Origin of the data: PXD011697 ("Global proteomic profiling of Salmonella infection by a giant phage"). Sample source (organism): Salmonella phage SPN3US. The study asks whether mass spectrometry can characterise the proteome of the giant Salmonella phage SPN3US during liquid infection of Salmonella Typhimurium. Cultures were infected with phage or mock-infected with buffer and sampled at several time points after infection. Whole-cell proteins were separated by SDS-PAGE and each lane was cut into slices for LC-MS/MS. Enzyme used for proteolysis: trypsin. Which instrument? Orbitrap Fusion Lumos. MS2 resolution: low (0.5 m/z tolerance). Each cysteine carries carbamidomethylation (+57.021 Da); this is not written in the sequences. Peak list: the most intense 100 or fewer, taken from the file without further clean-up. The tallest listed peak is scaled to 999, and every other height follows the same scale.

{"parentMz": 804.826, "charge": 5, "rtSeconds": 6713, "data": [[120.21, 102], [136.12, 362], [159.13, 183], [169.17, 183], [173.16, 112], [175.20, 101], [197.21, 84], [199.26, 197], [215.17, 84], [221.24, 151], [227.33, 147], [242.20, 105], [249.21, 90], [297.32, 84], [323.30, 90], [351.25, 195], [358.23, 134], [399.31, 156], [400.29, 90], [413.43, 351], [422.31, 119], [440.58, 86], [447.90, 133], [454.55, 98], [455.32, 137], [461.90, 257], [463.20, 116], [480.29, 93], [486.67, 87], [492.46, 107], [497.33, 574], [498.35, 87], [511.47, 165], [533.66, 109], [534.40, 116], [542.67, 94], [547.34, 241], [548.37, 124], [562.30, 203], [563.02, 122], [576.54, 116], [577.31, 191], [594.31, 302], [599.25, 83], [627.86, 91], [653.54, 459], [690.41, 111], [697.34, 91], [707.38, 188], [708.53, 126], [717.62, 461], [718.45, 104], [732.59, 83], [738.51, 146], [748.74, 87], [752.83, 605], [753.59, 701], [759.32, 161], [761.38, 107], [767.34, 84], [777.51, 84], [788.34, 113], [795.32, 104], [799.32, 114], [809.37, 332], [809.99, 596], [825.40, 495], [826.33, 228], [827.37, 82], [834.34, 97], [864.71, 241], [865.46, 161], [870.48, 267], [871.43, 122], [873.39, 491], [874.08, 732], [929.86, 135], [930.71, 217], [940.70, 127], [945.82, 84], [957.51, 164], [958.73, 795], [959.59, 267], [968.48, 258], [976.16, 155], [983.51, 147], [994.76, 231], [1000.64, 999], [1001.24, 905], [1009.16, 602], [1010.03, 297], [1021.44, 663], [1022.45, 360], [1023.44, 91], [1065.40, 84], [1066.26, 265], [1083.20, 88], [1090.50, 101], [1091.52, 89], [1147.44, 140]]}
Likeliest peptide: ILDAHM(ox)QPVPPGVAGDLYLTGIQLAQGYLGRPDLTASR, probability 99%
Formula: C179H287N49O54S; Calculated monoisotopic mass: 4019.0939 Da; Explained intensity: 35%; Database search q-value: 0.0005; Precursor neutral mass: 4019.094 Da; Order taken from the database: D3-M6, P10-L17, Y18-L19, G21-I22, G27-R31, P32-D33, L34-S37
Annotation:
y1: 175.20
y5: 547.34
y7: 759.32
y12^2+: 653.54
y13^2+: 717.62
y14^2+: 752.83
y15^2+: 809.37
y16^2+: 873.39
y18^2+: 958.73
y19^2+: 1009.16
y21^2+: 1147.44
b2: 227.33
b6: 697.34
b7: 825.40
b8^2+: 461.90
b9: 1021.44
b9^2+: 511.47
a2: 199.26
b7^2+ or b4: 413.43
immonium Y: 136.12
b7 M+1: 826.33
b9 M+1: 1022.45